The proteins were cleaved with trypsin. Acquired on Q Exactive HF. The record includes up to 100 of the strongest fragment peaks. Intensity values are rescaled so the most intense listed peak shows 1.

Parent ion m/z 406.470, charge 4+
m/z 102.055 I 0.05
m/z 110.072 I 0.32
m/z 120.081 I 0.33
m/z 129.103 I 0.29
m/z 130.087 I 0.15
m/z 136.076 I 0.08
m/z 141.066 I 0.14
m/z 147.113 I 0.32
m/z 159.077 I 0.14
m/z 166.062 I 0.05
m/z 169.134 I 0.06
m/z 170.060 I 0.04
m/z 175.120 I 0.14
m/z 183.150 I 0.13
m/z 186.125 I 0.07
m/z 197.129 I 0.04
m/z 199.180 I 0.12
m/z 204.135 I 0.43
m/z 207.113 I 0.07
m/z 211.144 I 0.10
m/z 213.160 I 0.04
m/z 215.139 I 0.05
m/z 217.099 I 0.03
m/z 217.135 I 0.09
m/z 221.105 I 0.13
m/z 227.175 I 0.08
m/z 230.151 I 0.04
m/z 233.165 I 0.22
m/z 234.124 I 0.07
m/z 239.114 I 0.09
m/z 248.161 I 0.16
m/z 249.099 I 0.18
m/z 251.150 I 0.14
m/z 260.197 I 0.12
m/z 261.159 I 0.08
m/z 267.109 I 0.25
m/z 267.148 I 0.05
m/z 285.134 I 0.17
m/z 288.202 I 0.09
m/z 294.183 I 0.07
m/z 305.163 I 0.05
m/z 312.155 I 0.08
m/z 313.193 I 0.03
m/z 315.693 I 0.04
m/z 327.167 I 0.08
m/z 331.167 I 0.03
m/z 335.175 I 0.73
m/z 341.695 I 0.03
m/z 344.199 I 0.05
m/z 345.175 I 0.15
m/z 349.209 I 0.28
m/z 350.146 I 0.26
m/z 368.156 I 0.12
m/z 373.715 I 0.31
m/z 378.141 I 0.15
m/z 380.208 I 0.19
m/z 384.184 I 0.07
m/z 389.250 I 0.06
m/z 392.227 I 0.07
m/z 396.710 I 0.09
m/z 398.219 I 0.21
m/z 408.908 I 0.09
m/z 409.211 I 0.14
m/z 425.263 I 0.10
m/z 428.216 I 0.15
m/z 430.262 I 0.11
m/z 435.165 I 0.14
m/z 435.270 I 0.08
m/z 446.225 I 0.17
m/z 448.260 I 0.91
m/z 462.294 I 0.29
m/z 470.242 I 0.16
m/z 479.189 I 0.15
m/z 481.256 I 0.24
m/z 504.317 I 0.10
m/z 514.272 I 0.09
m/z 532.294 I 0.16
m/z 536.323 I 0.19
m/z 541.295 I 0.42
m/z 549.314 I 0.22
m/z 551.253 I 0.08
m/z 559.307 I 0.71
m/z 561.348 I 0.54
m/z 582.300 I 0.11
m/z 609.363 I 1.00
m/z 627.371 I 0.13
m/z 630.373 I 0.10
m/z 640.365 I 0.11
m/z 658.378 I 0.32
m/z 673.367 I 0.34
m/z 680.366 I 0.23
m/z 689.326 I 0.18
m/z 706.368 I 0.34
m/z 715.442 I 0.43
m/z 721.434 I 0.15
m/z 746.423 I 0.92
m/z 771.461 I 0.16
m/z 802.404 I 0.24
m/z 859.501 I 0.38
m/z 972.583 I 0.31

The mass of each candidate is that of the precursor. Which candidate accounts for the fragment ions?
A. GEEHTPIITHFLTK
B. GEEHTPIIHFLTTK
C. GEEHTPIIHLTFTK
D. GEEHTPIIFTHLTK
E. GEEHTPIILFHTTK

Answer: B, GEEHTPIIHFLTTK.

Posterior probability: 0.99
Assignments: 102.055 = E immonium, 110.072 = H immonium, 120.081 = F immonium, 129.103 = y1-H2O, 130.087 = y1-NH3, 147.113 = y1, 159.077 = a2, 230.151 = y2-H2O, 248.161 = y2, 349.209 = y3, 350.146 = internal EHT-H2O, 368.156 = internal EHT, 373.715 = y6^2+, 398.219 = internal IHF, 430.262 = y7^2+, 435.165 = b4-H2O, 462.294 = y4, 609.363 = y5, 746.423 = y6, 859.501 = y7, 972.583 = y8